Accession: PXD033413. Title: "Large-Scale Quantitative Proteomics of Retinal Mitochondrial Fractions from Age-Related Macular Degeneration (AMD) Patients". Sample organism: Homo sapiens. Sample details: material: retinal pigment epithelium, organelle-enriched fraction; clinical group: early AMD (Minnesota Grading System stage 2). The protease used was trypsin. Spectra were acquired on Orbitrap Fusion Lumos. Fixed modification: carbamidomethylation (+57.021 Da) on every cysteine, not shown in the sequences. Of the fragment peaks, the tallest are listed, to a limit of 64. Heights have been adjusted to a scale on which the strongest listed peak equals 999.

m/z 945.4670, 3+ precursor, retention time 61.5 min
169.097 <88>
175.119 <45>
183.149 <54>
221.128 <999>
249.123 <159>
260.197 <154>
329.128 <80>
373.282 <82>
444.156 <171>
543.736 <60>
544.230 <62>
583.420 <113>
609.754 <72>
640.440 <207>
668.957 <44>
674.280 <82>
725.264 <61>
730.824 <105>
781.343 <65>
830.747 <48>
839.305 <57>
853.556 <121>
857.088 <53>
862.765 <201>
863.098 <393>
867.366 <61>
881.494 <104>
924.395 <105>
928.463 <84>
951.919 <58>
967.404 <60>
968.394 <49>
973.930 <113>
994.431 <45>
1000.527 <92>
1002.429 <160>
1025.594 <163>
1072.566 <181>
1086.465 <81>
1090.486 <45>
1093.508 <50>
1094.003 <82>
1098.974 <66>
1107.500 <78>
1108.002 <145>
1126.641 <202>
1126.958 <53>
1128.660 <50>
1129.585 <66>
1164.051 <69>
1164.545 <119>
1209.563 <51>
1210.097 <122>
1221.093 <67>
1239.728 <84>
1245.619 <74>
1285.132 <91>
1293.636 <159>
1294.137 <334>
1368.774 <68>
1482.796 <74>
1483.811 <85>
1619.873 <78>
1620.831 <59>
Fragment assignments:
260.197 → y2
373.282 → y3
583.420 → y5
640.440 → y6
853.556 → y8
1025.594 → y10
1126.641 → y11
1239.728 → y12
1368.774 → y13
1482.796 → y14
1619.873 → y15
1129.585 → y21²⁺
1293.636 → y24²⁺
862.765 → y24³⁺
249.123 → b2
1285.132 → y24-NH3²⁺
221.128 → a2
329.128 → internal PAC
444.156 → internal PACD
863.098 → y24³⁺ 13C
1294.137 → y24²⁺ 13C
1483.811 → y14 13C
Call: TFPACDGSHNKHNELTGDNVGPLILK
Certainty: very high
PTMs: only the fixed ones
Intensity explained: 56%
Source protein: CDGSH iron-sulfur domain-containing protein 2 (CISD2, Q8N5K1)
Location: 106-131
Precursor neutral mass: 2833.379 Da
Order taken from the database: T1-F2, P3-C5, D6-K11, G17-D18, N19-V20, P22-L23, L25-K26